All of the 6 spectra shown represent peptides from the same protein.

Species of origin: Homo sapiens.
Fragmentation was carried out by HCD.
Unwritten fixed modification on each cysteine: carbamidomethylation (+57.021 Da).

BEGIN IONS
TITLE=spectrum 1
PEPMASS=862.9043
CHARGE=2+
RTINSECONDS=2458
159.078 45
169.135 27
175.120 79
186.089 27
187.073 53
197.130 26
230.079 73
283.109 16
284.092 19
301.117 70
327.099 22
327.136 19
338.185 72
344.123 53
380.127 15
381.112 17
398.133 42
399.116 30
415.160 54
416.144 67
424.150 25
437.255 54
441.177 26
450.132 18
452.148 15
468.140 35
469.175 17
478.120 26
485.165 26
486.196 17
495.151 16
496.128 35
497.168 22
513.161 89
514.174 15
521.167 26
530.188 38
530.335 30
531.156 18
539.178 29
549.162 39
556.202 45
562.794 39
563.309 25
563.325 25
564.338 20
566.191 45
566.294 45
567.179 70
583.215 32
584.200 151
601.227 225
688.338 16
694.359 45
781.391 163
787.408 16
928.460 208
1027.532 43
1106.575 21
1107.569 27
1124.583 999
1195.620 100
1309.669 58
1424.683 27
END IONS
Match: DANDNAPVFSQEVYR
Estimated probability: 99%
Runners-up: none
Fragment annotation:
- 175.120: y1
- 338.185: y2
- 437.255: y3
- 566.294: y4
- 694.359: y5
- 781.391: y6
- 928.460: y7
- 1027.532: y8
- 1124.583: y9
- 562.794: y9^2
- 1195.620: y10
- 1309.669: y11
- 1424.683: y12
- 187.073: b2
- 301.117: b3
- 416.144: b4
- 530.188: b5
- 601.227: b6
- 1106.575: y9-H2O
- 283.109: b3-H2O
- 284.092: b3-NH3
- 398.133: b4-H2O
- 399.116: b4-NH3
- 513.161: b5-NH3
- 583.215: b6-H2O
- 584.200: b6-NH3
- 159.078: a2
- 169.135: PV-CO internal
- 186.089: AN internal
- 197.130: PV internal
- 230.079: ND internal
- 344.123: NDN internal
- 415.160: ANDN internal
- 688.338: PVFSQE internal
- 1107.569: y9-H2O isotope

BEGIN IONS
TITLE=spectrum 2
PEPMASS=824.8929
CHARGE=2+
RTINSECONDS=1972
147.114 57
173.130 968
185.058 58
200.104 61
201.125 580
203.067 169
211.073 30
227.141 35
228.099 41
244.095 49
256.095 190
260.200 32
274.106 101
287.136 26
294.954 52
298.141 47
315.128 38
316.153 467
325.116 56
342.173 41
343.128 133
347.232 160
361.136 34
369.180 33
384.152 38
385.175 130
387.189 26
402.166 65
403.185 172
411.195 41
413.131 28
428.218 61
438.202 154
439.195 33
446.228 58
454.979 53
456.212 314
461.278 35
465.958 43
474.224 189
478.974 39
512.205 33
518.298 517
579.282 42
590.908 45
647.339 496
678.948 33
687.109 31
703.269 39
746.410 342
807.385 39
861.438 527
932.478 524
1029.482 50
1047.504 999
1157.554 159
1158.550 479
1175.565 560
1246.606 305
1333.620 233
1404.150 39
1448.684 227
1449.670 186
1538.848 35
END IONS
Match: SLDSAQDADVEGNSLK
Estimated probability: 99%
Runners-up: none
Fragment annotation:
- 147.114: y1
- 260.200: y2
- 347.232: y3
- 461.278: y4
- 518.298: y5
- 647.339: y6
- 746.410: y7
- 861.438: y8
- 932.478: y9
- 1047.504: y10
- 1175.565: y11
- 1246.606: y12
- 201.125: b2
- 316.153: b3
- 403.185: b4
- 474.224: b5
- 1157.554: y11-H2O
- 579.282: y11-H2O^2
- 298.141: b3-H2O
- 385.175: b4-H2O
- 456.212: b5-H2O
- 173.130: a2
- 446.228: a5
- 185.058: DS-H2O internal
- 200.104: AQ internal
- 203.067: DS internal
- 244.095: QD internal
- 256.095: DSA-H2O internal
- 274.106: DSA internal
- 287.136: SAQ internal
- 387.189: LDSA internal
- 402.166: DSAQ internal

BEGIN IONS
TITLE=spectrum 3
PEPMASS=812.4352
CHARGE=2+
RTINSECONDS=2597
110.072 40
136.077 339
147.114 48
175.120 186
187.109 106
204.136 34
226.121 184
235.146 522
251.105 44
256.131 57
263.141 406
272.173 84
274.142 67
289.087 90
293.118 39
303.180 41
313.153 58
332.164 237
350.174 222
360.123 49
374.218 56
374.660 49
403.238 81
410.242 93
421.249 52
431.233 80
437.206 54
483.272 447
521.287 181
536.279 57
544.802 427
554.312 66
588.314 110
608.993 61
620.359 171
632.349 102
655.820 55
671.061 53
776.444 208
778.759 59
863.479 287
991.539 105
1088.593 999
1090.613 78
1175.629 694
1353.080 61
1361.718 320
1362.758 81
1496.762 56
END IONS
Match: YVSVSPQSGVVFAQR
Estimated probability: 99%
Runners-up: none
Fragment annotation:
- 175.120: y1
- 303.180: y2
- 374.218: y3
- 521.287: y4
- 620.359: y5
- 776.444: y7
- 863.479: y8
- 991.539: y9
- 1088.593: y10
- 544.802: y10^2
- 1175.629: y11
- 588.314: y11^2
- 1361.718: y13
- 263.141: b2
- 350.174: b3
- 536.279: b5
- 332.164: b3-H2O
- 431.233: b4-H2O
- 235.146: a2
- 187.109: VS internal
- 226.121: PQ internal
- 256.131: SVS-H2O internal
- 274.142: SVS internal
- 313.153: SPQ internal
- 403.238: GVVF internal
- 136.077: imm Y

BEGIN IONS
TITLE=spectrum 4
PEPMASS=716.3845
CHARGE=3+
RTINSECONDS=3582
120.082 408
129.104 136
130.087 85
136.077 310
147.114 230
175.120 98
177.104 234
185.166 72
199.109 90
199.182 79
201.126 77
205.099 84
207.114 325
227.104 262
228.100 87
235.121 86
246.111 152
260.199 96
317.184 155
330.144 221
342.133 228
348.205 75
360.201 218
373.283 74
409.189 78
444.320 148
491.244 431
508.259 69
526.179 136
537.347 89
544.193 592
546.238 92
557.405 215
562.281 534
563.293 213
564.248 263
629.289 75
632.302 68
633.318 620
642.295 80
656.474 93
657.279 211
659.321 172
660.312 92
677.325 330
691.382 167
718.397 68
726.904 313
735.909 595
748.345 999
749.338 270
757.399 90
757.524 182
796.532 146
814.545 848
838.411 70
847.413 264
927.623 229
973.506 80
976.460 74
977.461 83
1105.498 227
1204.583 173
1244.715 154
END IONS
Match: SFSNQIPEDSDLGTVIALIK
Estimated probability: 99%
Runners-up: none
Fragment annotation:
- 147.114: y1
- 260.199: y2
- 373.283: y3
- 444.320: y4
- 557.405: y5
- 656.474: y6
- 757.524: y7
- 814.545: y8
- 927.623: y9
- 1244.715: y12
- 735.909: y14^2
- 564.248: b5
- 677.325: b6
- 1105.498: b10
- 129.104: y1-H2O
- 130.087: y1-NH3
- 796.532: y8-H2O
- 726.904: y14-H2O^2
- 546.238: b5-H2O
- 659.321: b6-H2O
- 207.114: a2
- 330.144: SNQ internal
- 342.133: PED internal
- 544.193: PEDSD internal
- 657.279: PEDSDL internal
- 120.082: imm F

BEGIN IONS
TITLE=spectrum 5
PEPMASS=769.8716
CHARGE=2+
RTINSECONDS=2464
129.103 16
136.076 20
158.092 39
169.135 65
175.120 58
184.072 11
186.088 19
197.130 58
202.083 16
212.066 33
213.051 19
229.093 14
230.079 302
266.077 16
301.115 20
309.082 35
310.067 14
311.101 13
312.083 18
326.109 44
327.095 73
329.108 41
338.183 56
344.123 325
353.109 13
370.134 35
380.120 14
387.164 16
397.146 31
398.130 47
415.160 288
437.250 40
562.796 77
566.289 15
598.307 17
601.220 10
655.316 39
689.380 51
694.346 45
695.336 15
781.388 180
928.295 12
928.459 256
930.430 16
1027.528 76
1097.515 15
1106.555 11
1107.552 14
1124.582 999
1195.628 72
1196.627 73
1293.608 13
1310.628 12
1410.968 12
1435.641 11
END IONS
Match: NDNAPVFSQEVYR
Estimated probability: 99%
Runners-up: none
Fragment annotation:
- 175.120: y1
- 338.183: y2
- 437.250: y3
- 781.388: y6
- 928.459: y7
- 1027.528: y8
- 1124.582: y9
- 562.796: y9^2
- 1195.628: y10
- 598.307: y10^2
- 230.079: b2
- 344.123: b3
- 415.160: b4
- 158.092: y1-NH3
- 1107.552: y9-NH3
- 212.066: b2-H2O
- 213.051: b2-NH3
- 326.109: b3-H2O
- 327.095: b3-NH3
- 397.146: b4-H2O
- 398.130: b4-NH3
- 202.083: a2
- 387.164: a4
- 169.135: PV-CO internal
- 186.088: NA internal
- 197.130: PV internal
- 301.115: DNA internal
- 136.076: imm Y
- 1196.627: y10 isotope

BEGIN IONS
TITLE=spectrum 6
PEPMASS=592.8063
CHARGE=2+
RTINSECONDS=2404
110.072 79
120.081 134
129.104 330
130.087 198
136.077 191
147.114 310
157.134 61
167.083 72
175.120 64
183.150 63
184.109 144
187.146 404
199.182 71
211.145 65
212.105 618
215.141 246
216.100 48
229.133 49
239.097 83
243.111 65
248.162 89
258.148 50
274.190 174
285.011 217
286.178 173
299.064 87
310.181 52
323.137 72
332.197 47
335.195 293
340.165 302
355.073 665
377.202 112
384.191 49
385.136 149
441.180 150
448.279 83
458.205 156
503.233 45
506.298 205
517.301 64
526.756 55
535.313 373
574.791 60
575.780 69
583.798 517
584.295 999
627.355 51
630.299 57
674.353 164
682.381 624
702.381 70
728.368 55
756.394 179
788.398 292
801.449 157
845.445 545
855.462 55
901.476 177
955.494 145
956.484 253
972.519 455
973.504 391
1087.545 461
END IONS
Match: PNQYFSLSTK
Estimated probability: 99%
Runners-up: none
Fragment annotation:
- 147.114: y1
- 248.162: y2
- 335.195: y3
- 448.279: y4
- 535.313: y5
- 682.381: y6
- 845.445: y7
- 973.504: y8
- 1087.545: y9
- 212.105: b2
- 340.165: b3
- 503.233: b4
- 129.104: y1-H2O
- 130.087: y1-NH3
- 517.301: y5-H2O
- 955.494: y8-H2O
- 956.484: y8-NH3
- 323.137: b3-NH3
- 184.109: a2
- 583.798: precursor-H2O^2
- 584.295: precursor-NH3^2
- 243.111: NQ internal
- 120.081: imm F
- 136.077: imm Y

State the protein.
Protocadherin gamma-B1 (PCDHGB1, Q9Y5G3).

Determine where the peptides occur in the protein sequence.
SLDSAQDADVEGNSLK (150-165), PNQYFSLSTK (171-180), DANDNAPVFSQEVYR (231-245), NDNAPVFSQEVYR (233-245), SFSNQIPEDSDLGTVIALIK (347-366), YVSVSPQSGVVFAQR (500-514).

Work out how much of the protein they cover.
Sequence coverage: 76/927 residues, 8%.